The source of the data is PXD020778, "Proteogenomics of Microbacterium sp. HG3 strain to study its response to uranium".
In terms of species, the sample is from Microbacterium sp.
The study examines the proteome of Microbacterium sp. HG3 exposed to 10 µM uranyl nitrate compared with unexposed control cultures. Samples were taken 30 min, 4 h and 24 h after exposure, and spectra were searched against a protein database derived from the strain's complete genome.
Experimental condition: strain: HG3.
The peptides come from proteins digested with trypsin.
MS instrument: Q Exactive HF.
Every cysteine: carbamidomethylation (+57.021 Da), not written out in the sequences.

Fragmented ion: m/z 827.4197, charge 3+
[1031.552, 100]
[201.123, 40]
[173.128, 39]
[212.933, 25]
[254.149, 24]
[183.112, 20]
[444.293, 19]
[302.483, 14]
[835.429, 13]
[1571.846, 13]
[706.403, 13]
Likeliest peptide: VTATPSEHSPEGKQPVEFDAVVR
Conf.: 60%
Runners-up: other, 40%
Observed mass: 2479.237 Da
Identified fragments:
y4	444.293
y7	835.429
y9	1031.552
b2	201.123
b2-H2O	183.112
b3-H2O	254.149
a2	173.128